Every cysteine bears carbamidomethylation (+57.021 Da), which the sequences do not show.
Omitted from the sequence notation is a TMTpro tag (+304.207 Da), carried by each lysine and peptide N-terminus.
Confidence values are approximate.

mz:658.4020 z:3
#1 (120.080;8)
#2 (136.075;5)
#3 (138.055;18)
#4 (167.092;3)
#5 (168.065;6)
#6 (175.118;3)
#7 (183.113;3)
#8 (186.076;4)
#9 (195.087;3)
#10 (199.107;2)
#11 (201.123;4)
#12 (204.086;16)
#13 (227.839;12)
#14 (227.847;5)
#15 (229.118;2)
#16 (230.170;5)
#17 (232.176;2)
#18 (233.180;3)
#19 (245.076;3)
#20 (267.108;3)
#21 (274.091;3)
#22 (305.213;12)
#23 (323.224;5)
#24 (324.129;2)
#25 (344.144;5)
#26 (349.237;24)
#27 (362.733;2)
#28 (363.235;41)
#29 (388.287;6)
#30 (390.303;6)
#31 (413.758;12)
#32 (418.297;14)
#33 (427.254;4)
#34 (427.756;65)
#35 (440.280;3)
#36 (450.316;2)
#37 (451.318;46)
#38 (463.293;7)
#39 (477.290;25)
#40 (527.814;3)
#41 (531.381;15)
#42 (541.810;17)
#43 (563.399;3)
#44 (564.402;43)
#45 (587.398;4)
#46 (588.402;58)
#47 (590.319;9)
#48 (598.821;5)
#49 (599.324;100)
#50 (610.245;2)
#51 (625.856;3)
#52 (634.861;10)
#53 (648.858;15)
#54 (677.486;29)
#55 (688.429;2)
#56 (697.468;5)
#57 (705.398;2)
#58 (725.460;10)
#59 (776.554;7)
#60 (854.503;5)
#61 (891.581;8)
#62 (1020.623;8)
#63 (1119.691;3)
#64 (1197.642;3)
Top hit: LLGHEVEDVIIK
Est. probability: 99%
PTMs: only the fixed ones
Formula: C78[13C]14H155N17[15N]4O25
Theoretical neutral mass: 1972.1854 Da
Explained intensity: 75%
Cleavages seen: 11 of 11
Residues the ladder does not order: none
Fragment matches: [(599.324, "b8^2"), (427.756, "b5^2"), (588.402, "b3"), (451.318, "y1"), (564.402, "y2"), (363.235, "b4^2"), (677.486, "y3"), (477.290, "b6^2"), (541.810, "b7^2"), (531.381, "b2"), (648.858, "b9^2"), (418.297, "b1"), (305.213, "whole tag"), (725.460, "b4"), (590.319, "b8-H2O^2"), (1020.623, "y6"), (891.581, "y5"), (776.554, "y4"), (390.303, "a1"), (697.468, "a4"), (854.503, "b5"), (344.144, "int. VED"), (201.123, "int. EV-CO"), (195.087, "int. GH"), (1197.642, "b8"), (245.076, "int. ED"), (167.092, "int. GH-CO"), (267.108, "int. HE"), (1119.691, "y7"), (324.129, "int. GHE"), (229.118, "int. EV"), (705.398, "b10^2")]

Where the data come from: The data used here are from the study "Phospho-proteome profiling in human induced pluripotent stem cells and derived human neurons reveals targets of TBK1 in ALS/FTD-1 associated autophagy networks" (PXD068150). Organism: Homo sapiens. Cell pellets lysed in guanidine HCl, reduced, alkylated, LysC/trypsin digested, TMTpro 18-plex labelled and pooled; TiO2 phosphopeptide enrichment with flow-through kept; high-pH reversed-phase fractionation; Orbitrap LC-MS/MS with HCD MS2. Sample conditions: method: TMTpro 18-plex, Orbitrap HCD MS2. Digest: trypsin. The fragments were produced by HCD.